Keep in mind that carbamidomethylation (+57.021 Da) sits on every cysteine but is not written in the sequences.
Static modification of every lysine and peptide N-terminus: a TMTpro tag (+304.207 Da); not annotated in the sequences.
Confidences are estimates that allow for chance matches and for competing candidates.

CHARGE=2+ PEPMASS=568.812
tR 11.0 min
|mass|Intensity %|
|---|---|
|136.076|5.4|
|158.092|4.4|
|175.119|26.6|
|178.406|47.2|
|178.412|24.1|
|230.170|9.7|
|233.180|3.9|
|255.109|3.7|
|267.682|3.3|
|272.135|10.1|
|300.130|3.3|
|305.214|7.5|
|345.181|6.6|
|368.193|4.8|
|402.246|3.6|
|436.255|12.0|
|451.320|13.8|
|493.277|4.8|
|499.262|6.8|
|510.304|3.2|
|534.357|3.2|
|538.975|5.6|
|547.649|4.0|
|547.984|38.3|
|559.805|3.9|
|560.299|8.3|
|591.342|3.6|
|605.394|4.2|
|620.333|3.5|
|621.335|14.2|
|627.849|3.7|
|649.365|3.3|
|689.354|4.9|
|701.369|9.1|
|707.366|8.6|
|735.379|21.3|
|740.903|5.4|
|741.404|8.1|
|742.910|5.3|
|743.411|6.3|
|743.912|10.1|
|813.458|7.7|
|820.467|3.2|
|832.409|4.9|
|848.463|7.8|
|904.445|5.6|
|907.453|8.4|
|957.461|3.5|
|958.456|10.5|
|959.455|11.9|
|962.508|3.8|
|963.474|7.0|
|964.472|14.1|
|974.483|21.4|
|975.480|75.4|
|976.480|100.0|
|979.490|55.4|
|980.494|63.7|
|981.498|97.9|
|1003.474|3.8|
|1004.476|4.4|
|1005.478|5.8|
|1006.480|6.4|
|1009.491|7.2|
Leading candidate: MGQNLNR
ID confidence: confident
Modifications: only the fixed ones | Molecular formula: C40[13C]7H82N14[15N]2O14S | Calculated mass: 1135.6093 Da | Explained intensity: 16% | Source protein: Scaffold protein ILK (ILK, Q13418) | Residues whose order the peaks leave open: none
Fragment annotation: y1 (175.119) | b4 (735.379) | b3 (621.335) | b1 (436.255) | y2-NH3 (272.135) | y6 (701.369) | precursor-NH3²⁺ (560.299) | b5 (848.463) | intact tag (305.214) | y4-NH3 (499.262) | b2 (493.277) | y1-NH3 (158.092) | precursor-H2O²⁺ (559.805) | b6 (962.508) | y3 (402.246) | a5 (820.467)

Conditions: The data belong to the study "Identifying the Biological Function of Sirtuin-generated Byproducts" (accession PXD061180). The analysed material came from Homo sapiens. Sample details: strain: HCT116; material: cell lysate; extract: soluble fraction after 48-58 °C heat gradient; multiplexed treatments: water control, O-acetyl-ADP-ribose, ADP-ribose, nicotinamide, NAD, AMP (1 mM each). Protein digestion was performed with trypsin. Measured on Orbitrap Fusion Lumos (HCD).